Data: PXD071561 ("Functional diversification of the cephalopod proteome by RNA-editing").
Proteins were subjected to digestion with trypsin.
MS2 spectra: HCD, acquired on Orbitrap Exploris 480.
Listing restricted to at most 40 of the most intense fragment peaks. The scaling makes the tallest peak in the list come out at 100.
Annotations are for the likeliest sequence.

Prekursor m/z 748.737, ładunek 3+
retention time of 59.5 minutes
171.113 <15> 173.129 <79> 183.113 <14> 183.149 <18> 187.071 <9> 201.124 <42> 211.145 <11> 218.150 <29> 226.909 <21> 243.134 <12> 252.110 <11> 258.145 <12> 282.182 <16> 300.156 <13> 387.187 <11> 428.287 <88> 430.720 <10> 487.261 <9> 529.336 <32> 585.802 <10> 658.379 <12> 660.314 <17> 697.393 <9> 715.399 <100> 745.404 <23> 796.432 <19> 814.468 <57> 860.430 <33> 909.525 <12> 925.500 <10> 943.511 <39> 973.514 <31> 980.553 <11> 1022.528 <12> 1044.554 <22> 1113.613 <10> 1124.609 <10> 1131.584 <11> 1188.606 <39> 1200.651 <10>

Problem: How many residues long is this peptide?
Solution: The peptide has 22 residues.

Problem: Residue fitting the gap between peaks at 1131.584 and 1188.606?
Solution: For a gap of 57.022, the match is glycine (G), with residue mass 57.021.

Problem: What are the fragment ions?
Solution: 171.11 int. GL; 173.13 a_2; 183.11 b_2-H2O; 183.15 int. PI-CO; 187.07 int. AN[Deamidated]; 201.12 b_2; 211.15 int. PI; 218.15 y_2; 243.13 int. LE; 258.15 int. SGL; 282.18 int. PIA; 300.16 int. IAN[Deamidated]; 387.19 int. N[Deamidated]LAS; 428.29 y_4; 430.72 b_8++; 487.26 b_9++; 529.34 y_5; 585.80 b_12-H2O++; 658.38 y_6; 697.39 y_7-H2O; 715.40 y_7; 745.40 b_7; 796.43 b_8-CH4SO; 814.47 y_8; 860.43 b_8; 925.50 y_9-H2O; 943.51 y_9; 973.51 b_9; 980.55 b_10-CH4SO; 1044.55 b_10; 1113.61 y_11; 1124.61 b_12-CH4SO; 1131.58 b_11; 1188.61 b_12; 1200.65 y_12

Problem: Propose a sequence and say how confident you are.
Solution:
#1 TVM[Oxidation]GRIAN[Deamidated]LASGLEVGETPIAK: 99%

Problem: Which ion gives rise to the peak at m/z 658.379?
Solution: m/z 658.379 is identified as y_6, representing the last 6 residues (ETPIAK), charge 1+.